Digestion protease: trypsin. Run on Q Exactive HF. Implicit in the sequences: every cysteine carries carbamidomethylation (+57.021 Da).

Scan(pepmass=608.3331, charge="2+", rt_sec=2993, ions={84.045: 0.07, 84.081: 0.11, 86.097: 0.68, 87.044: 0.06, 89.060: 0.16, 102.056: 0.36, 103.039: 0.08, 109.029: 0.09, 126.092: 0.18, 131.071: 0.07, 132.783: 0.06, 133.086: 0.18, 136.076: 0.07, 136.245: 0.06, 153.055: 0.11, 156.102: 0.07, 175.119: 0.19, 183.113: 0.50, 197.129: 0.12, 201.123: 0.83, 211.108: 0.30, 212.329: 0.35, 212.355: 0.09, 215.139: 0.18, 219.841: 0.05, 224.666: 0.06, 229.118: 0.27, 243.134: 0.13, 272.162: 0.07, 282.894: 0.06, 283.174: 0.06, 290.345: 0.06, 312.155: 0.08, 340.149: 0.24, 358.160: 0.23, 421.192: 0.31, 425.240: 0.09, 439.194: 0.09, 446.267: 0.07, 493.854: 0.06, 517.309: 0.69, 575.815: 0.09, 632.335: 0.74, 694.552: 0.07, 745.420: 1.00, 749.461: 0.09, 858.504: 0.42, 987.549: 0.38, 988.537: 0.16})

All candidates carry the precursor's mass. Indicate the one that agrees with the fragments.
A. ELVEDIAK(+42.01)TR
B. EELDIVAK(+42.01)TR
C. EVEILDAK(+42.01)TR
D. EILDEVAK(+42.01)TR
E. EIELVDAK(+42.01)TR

Answer: C
Matched b and y ions: 5 for A, 3 for B, 9 for C, 5 for D and 5 for E.

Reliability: confident, 99%
Labelled peaks: 175.119 y_1, 446.267 y_3, 517.309 y_4, 632.335 y_5, 745.420 y_6, 858.504 y_7, 987.549 y_8, 229.118 b_2, 358.160 b_3, 211.108 b_2-18, 340.149 b_3-18, 102.056 a_1, 201.123 a_2, 215.139 internal EI-28, 243.134 internal EI, 272.162 internal K(+42.01)T, 84.045 E-18 immonium, 86.097 L/I immonium, 126.092 K(ac)-17 immonium